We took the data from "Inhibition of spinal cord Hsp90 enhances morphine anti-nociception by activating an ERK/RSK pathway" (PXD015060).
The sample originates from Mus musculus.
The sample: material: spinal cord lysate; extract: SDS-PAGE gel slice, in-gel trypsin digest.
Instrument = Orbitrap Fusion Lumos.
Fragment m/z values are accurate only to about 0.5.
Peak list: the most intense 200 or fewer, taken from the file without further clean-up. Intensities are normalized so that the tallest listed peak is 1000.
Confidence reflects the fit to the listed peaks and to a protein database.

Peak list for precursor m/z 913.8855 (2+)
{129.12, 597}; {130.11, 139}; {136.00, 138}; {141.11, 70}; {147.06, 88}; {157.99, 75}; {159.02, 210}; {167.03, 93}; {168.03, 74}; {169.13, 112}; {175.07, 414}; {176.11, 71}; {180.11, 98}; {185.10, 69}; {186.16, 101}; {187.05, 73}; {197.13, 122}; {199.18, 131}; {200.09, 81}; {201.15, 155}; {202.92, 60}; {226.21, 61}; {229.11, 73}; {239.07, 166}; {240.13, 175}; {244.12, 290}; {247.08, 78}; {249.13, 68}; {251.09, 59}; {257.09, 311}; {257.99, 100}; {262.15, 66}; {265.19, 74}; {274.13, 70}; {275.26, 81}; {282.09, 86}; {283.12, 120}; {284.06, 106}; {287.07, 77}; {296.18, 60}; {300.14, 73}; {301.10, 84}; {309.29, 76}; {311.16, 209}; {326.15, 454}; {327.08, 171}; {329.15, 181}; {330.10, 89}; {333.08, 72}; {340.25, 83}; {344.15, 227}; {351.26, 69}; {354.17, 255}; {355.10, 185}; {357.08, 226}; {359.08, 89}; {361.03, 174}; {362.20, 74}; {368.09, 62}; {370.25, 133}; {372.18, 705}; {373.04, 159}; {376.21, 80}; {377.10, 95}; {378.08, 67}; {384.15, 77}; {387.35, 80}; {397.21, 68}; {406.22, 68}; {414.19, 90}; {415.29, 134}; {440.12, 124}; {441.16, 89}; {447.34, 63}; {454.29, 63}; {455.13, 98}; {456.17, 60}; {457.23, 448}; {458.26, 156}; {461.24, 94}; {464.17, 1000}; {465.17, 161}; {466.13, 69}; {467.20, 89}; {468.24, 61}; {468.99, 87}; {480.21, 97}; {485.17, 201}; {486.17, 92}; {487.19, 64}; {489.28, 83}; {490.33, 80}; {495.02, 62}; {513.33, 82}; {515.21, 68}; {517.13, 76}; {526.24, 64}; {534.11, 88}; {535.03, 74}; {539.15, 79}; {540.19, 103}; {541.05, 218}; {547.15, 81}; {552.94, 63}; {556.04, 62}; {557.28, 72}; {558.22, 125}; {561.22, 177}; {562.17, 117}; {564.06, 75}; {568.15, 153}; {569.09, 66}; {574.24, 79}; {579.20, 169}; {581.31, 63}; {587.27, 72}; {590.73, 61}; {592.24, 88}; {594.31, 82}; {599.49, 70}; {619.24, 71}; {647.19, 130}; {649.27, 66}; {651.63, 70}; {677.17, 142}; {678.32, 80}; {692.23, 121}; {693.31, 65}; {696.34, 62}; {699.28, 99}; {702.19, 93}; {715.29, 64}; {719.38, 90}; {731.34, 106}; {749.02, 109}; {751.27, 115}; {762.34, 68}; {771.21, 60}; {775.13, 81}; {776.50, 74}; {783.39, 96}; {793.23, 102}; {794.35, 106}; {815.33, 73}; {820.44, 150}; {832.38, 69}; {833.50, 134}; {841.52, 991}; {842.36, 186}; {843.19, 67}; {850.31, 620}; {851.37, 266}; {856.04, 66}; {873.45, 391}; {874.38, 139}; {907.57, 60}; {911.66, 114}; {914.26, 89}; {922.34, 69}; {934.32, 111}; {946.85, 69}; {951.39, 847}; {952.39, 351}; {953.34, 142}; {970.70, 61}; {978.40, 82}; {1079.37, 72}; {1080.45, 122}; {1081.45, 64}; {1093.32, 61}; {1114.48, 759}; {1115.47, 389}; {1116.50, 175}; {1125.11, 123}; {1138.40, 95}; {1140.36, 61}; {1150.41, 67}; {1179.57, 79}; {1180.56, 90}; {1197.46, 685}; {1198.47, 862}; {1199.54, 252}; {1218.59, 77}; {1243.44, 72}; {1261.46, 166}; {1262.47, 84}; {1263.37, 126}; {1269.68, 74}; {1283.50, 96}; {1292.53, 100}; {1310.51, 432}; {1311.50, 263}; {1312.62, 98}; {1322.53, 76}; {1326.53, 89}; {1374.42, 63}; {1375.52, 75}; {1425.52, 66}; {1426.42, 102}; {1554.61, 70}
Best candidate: not identified
Neutral mass: 1825.756 Da